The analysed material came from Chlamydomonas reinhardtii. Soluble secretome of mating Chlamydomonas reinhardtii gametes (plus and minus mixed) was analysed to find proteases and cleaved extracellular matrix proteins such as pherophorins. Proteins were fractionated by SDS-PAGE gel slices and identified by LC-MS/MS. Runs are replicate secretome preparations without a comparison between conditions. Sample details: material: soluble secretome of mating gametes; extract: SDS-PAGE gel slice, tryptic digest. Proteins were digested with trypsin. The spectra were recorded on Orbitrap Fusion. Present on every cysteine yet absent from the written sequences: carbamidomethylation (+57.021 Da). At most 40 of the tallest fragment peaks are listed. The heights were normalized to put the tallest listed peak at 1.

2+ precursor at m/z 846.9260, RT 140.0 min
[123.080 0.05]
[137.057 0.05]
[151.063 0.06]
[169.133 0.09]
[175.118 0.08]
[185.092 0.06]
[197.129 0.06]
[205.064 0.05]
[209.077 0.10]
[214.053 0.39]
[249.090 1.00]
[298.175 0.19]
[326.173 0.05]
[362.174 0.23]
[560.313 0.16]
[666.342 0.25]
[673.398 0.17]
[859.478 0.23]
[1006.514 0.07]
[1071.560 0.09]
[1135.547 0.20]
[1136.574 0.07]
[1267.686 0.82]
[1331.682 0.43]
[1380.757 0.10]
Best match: TM[Oxidation]LPVEM[Oxidation]WINSLAR - 99%
Modified residues: oxidation on M2 and oxidation on M7 | Precursor mass error: -0.0 ppm | Explained intensity: 85% | Backbone bonds with an ion: 8 of 13 | From protein: Arylsulfatase (CHLRE_10g431800v5, A8IB85) | Observed mass: 1691.837 Da
Identified fragments: 175.12 (y_1); 560.31 (y_5); 673.40 (y_6); 859.48 (y_7); 1006.51 (y_8); 1135.55 (y_9); 1331.68 (y_11); 666.34 (y_11^2); 249.09 (b_2); 362.17 (b_3); 1071.56 (y_9-CH4SO); 1267.69 (y_11-CH4SO); 1380.76 (y_12-CH4SO); 185.09 (b_2-CH4SO); 298.18 (b_3-CH4SO); 169.13 (internal-PV-CO); 197.13 (internal-PV); 326.17 (internal-PVE)